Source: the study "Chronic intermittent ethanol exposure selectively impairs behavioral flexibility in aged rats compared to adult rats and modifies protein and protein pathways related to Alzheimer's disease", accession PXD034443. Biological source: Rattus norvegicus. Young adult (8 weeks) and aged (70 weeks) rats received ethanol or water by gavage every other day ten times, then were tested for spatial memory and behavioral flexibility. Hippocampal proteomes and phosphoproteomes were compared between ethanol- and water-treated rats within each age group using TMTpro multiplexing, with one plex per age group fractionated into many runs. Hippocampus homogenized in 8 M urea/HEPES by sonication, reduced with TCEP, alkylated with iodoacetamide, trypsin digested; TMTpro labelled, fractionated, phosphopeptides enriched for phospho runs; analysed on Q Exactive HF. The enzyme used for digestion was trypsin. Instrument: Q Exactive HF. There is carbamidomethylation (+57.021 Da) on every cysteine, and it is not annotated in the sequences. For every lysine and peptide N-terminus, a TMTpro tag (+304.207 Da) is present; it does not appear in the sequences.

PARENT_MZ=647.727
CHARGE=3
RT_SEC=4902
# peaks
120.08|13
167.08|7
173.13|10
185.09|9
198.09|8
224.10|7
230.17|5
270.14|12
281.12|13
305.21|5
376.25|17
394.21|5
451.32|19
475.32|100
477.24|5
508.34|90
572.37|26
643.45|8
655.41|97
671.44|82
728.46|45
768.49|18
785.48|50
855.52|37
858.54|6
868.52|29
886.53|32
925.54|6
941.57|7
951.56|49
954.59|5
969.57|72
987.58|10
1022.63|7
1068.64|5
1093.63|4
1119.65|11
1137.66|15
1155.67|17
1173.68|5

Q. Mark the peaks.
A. y1 +K 451.32 | y2 +G 508.34 | y3 +F 655.41 | y4 +L 768.49 | y5 +S 855.52 | y6 +V 954.59 | b1 +A 376.25 | b2 +V 475.32 | b3 +P 572.37 | b4 +V 671.44 | b5 +G 728.46 | b6 +G 785.48 | b7 +T 886.53 | b8 +T 987.58 | b10 +VS 1173.68 | b7-H2O 868.52 | b8-H2O 969.57 | b9-H2O 1068.64 | b10-H2O 1155.67 | a4 643.45 | a7 858.54 | immonium F 120.08 | intact tag 305.21

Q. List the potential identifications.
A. AVPVGGTTVSLFGK [confident, 99%]

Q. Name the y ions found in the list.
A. y1, y2, y3, y4, y5 and y6.